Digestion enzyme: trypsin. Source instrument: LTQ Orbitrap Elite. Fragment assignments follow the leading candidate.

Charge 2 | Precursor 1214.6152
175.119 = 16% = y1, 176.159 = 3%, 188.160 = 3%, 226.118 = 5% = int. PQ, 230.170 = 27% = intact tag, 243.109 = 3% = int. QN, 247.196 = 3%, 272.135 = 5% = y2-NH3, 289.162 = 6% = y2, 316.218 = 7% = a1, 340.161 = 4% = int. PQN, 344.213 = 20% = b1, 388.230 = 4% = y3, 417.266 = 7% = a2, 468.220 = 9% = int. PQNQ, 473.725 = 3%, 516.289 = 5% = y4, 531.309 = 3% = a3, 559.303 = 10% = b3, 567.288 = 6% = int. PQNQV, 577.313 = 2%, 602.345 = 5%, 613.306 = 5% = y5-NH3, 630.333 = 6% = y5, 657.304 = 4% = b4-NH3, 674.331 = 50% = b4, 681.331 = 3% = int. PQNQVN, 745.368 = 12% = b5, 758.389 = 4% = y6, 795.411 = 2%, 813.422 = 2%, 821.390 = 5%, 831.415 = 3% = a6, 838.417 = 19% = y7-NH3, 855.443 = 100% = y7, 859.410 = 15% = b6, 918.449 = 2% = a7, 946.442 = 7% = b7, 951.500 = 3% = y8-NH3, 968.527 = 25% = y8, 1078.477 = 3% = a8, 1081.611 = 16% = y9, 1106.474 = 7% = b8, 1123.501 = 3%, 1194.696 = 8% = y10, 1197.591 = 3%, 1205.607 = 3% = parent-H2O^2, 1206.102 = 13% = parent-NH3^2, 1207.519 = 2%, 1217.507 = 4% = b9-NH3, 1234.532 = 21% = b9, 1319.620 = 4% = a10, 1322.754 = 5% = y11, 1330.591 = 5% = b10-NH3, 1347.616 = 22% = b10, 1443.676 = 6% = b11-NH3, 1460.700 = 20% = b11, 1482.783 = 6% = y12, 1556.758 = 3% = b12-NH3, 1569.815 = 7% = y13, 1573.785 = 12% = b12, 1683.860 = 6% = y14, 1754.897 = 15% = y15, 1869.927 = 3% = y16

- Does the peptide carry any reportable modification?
  Yes, record a TMT 6/10/11-plex tag on the N-terminus and carbamidomethylation on C8.

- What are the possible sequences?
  {"(tmt)-NTNDANSC(cam)QIIIPQNQVNR": "high, 99%"}

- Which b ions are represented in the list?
  b1, b3, b4, b5, b6, b7, b8, b9, b10, b11 and b12.

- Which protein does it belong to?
  Rab GDP dissociation inhibitor alpha (Gdi1, P50398), residues 310 to 328; it is shared, with other genes numbering 1.

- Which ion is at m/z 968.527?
  It is y8 at m/z 968.527: the last 8 residues (IPQNQVNR), charge 1+.